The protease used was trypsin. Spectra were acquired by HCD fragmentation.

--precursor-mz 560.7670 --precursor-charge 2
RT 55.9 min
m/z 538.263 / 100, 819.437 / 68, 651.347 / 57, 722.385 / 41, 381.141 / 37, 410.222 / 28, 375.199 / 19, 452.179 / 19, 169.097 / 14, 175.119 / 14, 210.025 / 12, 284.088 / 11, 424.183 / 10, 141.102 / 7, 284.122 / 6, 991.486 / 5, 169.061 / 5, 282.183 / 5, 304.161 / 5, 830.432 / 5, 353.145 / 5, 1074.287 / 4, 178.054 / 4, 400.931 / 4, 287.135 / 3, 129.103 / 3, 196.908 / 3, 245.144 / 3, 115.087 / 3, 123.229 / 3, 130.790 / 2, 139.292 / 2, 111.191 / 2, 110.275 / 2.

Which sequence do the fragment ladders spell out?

Given a precursor m/z of 560.7670 and a charge of 2+, the neutral mass equals 1119.519 Da.

y ions read from the C-terminal end; the starting point is water plus a proton (19.018):
y1 175.119: +156.101 = R
y2 304.161: +129.042 = E
y3 375.199: +71.038 = A
y4 538.263: +163.064 = Y
y5 651.347: +113.084 = L/I
y6 722.385: +71.038 = A
y7 819.437: +97.052 = P
y9 991.486: +172.049 = possibly D + G (order not shown)
Step from the last y ion to MH+: 129.04 = E

Reading, N- to C-terminus: E(172.049 Da)PALYAER (unresolved stretches are given as masses). Read L as L or I.

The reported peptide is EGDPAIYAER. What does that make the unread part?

172.049 Da is GD, whose residues add up to 172.048.
Whole peptide: calculated 1119.520 Da, measured 1119.519.

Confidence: 0.99
Interpreted peaks:
538.263: y4+
819.437: y7+
651.347: y5+
722.385: y6+
381.141: b4-H2O+
410.222: y7++
375.199: y3+
452.179: b5-H2O+
169.097: internal PA
175.119: y1+
284.088: b3-H2O+
141.102: internal PA-CO
284.122: internal DPA
991.486: y9+
169.061: b2-H2O+
282.183: internal PAI
304.161: y2+
287.135: y2-NH3+